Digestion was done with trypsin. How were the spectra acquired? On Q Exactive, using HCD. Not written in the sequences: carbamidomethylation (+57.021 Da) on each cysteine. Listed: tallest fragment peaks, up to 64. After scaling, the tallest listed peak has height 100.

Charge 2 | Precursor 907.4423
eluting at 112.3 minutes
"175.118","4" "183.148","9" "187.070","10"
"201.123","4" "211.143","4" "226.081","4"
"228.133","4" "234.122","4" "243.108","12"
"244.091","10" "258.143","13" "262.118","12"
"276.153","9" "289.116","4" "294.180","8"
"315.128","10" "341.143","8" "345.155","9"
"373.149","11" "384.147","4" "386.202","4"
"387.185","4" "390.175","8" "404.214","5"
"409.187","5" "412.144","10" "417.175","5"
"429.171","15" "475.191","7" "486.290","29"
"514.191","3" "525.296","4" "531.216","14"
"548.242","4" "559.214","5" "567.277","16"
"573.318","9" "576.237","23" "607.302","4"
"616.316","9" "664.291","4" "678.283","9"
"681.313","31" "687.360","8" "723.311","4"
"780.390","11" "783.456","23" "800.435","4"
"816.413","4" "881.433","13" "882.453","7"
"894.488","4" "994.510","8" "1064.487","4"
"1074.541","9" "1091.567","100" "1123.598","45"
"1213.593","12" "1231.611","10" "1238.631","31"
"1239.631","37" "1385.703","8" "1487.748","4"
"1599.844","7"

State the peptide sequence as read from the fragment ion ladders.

The 2+ precursor at m/z 907.4423 corresponds to a neutral mass of 1812.870 Da.

Beginning at water plus a proton (19.018), read the y ions from the C-terminus:
y2 276.153: +257.135 = possibly A + W, or E + K, or R + T
y3 404.214: +128.061 = Q
y4 567.277: +163.063 = Y
y5 681.313: +114.036 = N
y6 780.390: +99.077 = V
y7 881.433: +101.043 = T
y8 994.510: +113.077 = L/I
y9 1091.567: +97.057 = P
y10 1238.631: +147.064 = F
y11 1385.703: +147.072 = F
From the end of the y ladder to the whole peptide (MH+): 428.17 = an unread stretch

b series, reading in from the N-terminus, initial value a proton (1.007):
b(n) 187.070: +186.063 = possibly W, or A + D, or E + G
b(n) 315.128: +128.058 = Q
b(n) 429.171: +114.043 = N
b(n) 576.237: +147.066 = F
b(n) 723.311: +147.074 = F

That gives (186.063 Da)QNFFPLTVNYQ(257.135 Da); these steps do not settle the rest. L is written for L/I.

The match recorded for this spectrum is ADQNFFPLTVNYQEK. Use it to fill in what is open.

AD weighs 186.064, for the gap of 186.063.
EK weighs 257.138, for the gap of 257.135.
Its calculated mass is 1812.868 Da, and the precursor gives 1812.870.

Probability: 99%
Matched peaks: 183.15 = internal-PL-CO; 187.07 = b2; 201.12 = internal-TV; 211.14 = internal-PL; 234.12 = internal-NF-CO; 243.11 = internal-QN; 244.09 = internal-DQ; 258.14 = y2-H2O; 262.12 = internal-NF; 276.15 = y2; 315.13 = b3; 386.20 = y3-H2O; 387.19 = y3-NH3; 390.18 = internal-QNF; 404.21 = y3; 409.19 = internal-NFF; 412.14 = b4-NH3; 429.17 = b4; 525.30 = internal-PLTVN; 548.24 = a5; 559.21 = b5-NH3; 567.28 = y4; 576.24 = b5; 664.29 = y5-NH3; 681.31 = y5; 723.31 = b6; 780.39 = y6; 881.43 = y7; 994.51 = y8; 1074.54 = y9-NH3; 1091.57 = y9; 1238.63 = y10; 1239.63 = y10+i; 1385.70 = y11